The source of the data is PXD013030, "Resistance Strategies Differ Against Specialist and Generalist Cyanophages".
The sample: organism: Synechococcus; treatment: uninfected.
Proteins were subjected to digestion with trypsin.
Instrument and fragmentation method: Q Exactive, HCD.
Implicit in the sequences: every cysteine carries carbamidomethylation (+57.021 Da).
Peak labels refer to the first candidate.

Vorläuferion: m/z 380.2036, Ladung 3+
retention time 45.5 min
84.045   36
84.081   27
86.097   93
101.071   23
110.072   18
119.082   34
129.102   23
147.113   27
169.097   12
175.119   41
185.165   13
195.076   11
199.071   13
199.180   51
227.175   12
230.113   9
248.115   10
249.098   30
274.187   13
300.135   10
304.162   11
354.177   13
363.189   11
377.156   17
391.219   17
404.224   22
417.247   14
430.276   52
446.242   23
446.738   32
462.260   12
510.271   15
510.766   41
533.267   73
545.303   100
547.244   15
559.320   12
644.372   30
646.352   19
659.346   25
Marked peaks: 84.045: immonium Q-NH3, 101.071: immonium Q, 110.072: immonium H, 175.119: y1, 230.113: b2, 248.115: b4++, 274.187: y2, 391.219: y7++, 430.276: y4, 446.738: y8-NH3++, 510.766: y9-NH3++, 545.303: y5, 644.372: y6
Suggested sequence: TQQHVN[+0.9840]GVVR (secure, 99%)
Mods: deamidation on N6
Monoisotopic mass: 1137.5891 Da
Error: -0.1 ppm
Bonds covered: 7 of 9
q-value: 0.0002
Precursor neutral mass: 1137.589 Da
Residues the ladder does not order: T1-Q2, G7-V8